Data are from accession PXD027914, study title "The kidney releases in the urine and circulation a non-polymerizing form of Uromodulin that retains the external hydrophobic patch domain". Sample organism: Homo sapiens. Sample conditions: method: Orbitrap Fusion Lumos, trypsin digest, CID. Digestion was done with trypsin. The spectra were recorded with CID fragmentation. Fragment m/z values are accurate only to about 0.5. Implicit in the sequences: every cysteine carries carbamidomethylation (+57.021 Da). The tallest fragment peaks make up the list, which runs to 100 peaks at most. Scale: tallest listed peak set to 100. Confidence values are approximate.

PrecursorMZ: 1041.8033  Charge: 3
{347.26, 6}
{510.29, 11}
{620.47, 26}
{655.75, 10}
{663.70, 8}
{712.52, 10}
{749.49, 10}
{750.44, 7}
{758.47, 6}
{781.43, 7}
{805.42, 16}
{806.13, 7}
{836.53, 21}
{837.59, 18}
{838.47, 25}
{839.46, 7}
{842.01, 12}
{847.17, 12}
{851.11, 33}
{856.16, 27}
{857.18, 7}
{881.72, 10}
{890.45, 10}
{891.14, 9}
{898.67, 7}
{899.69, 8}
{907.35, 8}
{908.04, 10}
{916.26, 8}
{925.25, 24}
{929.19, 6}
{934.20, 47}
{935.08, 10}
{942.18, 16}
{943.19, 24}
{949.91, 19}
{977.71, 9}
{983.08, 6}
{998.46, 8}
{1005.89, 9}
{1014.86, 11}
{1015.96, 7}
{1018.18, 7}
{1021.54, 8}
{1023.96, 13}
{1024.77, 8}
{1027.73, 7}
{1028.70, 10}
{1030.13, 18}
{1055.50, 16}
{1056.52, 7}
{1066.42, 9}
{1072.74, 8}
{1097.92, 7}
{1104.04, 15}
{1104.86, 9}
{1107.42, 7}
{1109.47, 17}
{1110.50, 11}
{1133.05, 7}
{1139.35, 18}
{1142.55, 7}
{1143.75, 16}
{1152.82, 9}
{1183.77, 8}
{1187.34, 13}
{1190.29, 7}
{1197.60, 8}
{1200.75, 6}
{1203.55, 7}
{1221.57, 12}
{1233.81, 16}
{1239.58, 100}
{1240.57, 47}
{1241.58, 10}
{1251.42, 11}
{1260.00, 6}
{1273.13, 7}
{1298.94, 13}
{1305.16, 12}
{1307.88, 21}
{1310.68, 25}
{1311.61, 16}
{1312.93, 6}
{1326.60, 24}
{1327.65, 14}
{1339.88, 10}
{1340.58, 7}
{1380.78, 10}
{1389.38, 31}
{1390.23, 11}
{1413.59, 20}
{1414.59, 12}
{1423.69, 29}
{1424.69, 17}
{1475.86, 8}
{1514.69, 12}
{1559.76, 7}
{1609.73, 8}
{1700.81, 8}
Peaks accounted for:
mz,ion
1239.58,y12
1240.57,y12 M+1
934.20,b17-18^2
851.11,y16^2
1389.38,b26^2
1423.69,b13
856.16,b15^2
620.47,y12^2
838.47,y8
1310.68,b12
1326.60,y13
943.19,b17^2
1307.88,b25^2
1413.59,y14
1424.69,b13 M+1
1143.75,b21^2
1055.50,y10
805.42,b14^2
1311.61,b12 M+1
1327.65,y13 M+1
1514.69,y15
1221.57,y12-18
842.01,y16-18^2
847.17,b15-18^2
1414.59,y14 M+1
510.29,y4
1251.42,b24^2
890.45,b16-18^2
1028.70,y19^2
712.52,b13^2
655.75,b12^2
1197.60,b11
907.35,y17^2
899.69,b16^2
1700.81,y16
1609.73,b14
998.46,y9
1056.52,y10 M+1
781.43,y7
839.46,y8 M+1
1142.55,y11
347.26,y3
1200.75,b23^2
Rank 1: SDSVTSDRGYEIIWTSSPSGCGGTLYGDR, probability 99%
Formula: C131H199N37O50S
Precursor mass error: -0.2 ppm
Explained intensity: 57%
Cleavages seen: 17 of 28
Protein match: Cubilin (CUBN, O60494)
Residues: 3491-3519
Species: Homo sapiens